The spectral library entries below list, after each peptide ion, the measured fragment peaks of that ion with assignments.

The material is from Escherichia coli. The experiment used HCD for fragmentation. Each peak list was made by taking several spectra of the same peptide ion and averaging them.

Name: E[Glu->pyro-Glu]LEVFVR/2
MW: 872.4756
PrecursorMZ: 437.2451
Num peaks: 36
102.055 324 immonium E
110.072 40
116.071 36
120.081 168 immonium F
129.066 26
129.102 67
130.050 33
130.086 31
136.076 51
141.066 30
142.123 55
147.113 42
158.092 42 y1-17
175.119 455 y1
183.113 156
197.128 546 a2
201.123 67 int. EV-28
211.131 49
219.150 77
225.124 273 b2
229.119 48 int. EV
229.170 109
257.162 105 y2-17
274.187 283 y2
326.172 60 a3
354.166 247 b3
386.220 24
404.230 47 y3-17
407.229 28
421.256 999 y3
425.240 51 a4
453.234 47 b4
520.324 387 y4
590.325 167
631.356 159 y5-18
649.367 158 y5
Conf.: very high

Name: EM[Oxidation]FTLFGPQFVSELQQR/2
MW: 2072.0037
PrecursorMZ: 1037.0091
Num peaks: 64
175.119 214 y1
183.150 137
199.181 127
211.144 150
212.103 102
215.139 123
227.102 105
227.176 234
229.155 322
244.129 146
249.122 107
251.150 212
259.075 175 b2-18
277.084 190 b2
284.123 104
298.139 113
315.130 101
326.208 290
374.209 124
397.207 116
406.142 107 b3-18
414.214 109 y3-17
424.154 104 b3
445.250 111
489.180 331
507.192 251 b4-18
544.319 123 y4
549.194 380
603.198 126
608.314 118
620.230 508
621.340 171
621.845 178
679.352 219
733.306 128
760.394 255 y6
778.422 224
856.497 132
859.458 139 y7
877.491 316
958.512 221
976.562 365
1006.528 134 y8
1016.029 401
1029.018 388
1104.617 474
1106.654 293
1153.625 480
1231.645 454 y10
1241.676 920
1288.670 999 y11
1320.679 149
1340.746 336
1341.751 347
1386.212 111
1386.691 119
1435.738 574 y12
1436.739 630 y12 iso1
1453.832 147
1454.832 173
1489.884 119
1525.848 109
1549.820 178
1823.925 105
Conf.: very high

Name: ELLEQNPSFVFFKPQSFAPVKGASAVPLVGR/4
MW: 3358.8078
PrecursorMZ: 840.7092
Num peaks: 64
240.098 175 int. EQ-18
243.109 164 int. QN
243.134 999 b2
258.107 149 int. EQ
272.172 121
325.224 128 int. PVK
332.161 167 int. PSF
338.208 245 b3-18
371.193 151 int. LEQ
431.229 156 int. PSFV
485.254 104 b4
527.823 261 y11^2+
541.347 506 y5
578.297 112 int. PSFVF
625.885 306 y13^2+
640.418 125 y6
659.355 145
661.325 258
674.327 160
682.340 148
711.457 133 y7
725.365 115 int. PSFVFF
727.367 102 b6
735.422 139
747.415 244
749.391 102
798.486 276 y8
817.468 123
838.432 330
856.461 270
859.406 153
868.504 164
869.519 243 y9
878.494 742 y25^3+
891.008 941 y18^2+
916.508 279 y26^3+
926.543 989 y10
951.517 324
953.513 332
955.051 252 y19^2+
959.198 115 y27^3+
972.495 159
1002.216 132 y28^3+
1002.542 270 y28^3+ iso1
1028.592 304 y20^2+
1039.896 108 y29^3+
1050.582 189
1054.638 267 y11
1071.561 106
1102.123 500 y21^2+
1111.526 334
1151.656 261 y22^2+
1181.624 181
1222.589 120
1224.611 117
1225.199 114 y23^2+
1250.762 449 y13
1268.693 147 y24^2+
1269.213 116 y24^2+ iso1
1317.244 245 y25^2+
1321.646 348
1384.698 273
1454.693 116
1781.008 173 y18
Conf.: very high